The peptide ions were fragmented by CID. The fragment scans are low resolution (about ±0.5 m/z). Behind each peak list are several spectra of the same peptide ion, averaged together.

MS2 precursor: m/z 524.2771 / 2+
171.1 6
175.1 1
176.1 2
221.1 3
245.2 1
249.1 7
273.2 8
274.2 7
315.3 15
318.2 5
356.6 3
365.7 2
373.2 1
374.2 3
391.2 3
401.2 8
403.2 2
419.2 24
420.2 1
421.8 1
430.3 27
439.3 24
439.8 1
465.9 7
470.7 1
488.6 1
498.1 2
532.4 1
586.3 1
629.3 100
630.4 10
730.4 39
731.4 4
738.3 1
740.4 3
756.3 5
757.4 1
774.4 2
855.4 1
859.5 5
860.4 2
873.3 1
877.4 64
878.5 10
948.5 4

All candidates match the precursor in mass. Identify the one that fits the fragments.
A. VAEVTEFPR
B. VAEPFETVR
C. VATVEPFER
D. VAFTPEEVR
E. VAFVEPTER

D
Matched b and y ions per candidate: 9 for A, 8 for B, 7 for C, 16 for D and 9 for E.

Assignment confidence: 99%
Labelled peaks: {"b2": 171.1, "y1": 175.1, "y2": 274.2, "y5^2+": 315.3, "b3": 318.2, "a4": 391.2, "b4-H2O": 401.2, "y3": 403.2, "b4": 419.2, "b4 M+1": 420.2, "y7-H2O^2+": 430.3, "y7^2+": 439.3, "y8-H2O^2+": 465.9, "y5": 629.3, "y5 M+1": 630.4, "y6": 730.4, "y6 M+1": 731.4, "b7-H2O": 756.3, "b7-H2O M+1": 757.4, "b7": 774.4, "y7-H2O": 859.5, "y7": 877.4, "y7 M+1": 878.5, "y8": 948.5}